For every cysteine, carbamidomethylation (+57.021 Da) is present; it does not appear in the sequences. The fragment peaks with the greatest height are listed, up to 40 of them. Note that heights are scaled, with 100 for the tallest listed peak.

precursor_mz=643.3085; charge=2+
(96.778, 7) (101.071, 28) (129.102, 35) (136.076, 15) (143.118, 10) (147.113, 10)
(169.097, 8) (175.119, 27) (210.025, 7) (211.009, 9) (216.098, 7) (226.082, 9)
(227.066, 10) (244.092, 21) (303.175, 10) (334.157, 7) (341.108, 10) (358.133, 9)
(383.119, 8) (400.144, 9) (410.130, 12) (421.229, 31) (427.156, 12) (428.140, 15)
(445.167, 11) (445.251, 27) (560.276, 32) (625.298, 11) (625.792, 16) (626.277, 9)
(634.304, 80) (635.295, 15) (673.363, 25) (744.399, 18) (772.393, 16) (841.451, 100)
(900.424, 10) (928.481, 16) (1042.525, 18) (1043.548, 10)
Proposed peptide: QDNSPALDAAQR (confidence 99%)
Mods: none | Formula: C51H84N18O21 | Calculated monoisotopic mass: 1284.6058 Da | Precursor error: -2.6 ppm | Share of listed intensity explained: 71% | Backbone bonds with an ion: 9 of 11 | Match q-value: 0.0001
Ions assigned:
175.119: y(1)
303.175: y(2)
445.251: y(4)
560.276: y(5)
673.363: y(6)
744.399: y(7)
841.451: y(8)
421.229: y(8)++
928.481: y(9)
1042.525: y(10)
244.092: b(2)
358.133: b(3)
445.167: b(4)
226.082: b(2)-H2O
227.066: b(2)-NH3
341.108: b(3)-NH3
427.156: b(4)-H2O
428.140: b(4)-NH3
101.071: a(1)
216.098: a(2)
634.304: precursor-H2O++
169.097: internal PA

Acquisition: Recorded for this sample: organism: Synechococcus; treatment: cyanophage infection. Digestion protease: trypsin. Setup: Q Exactive, HCD.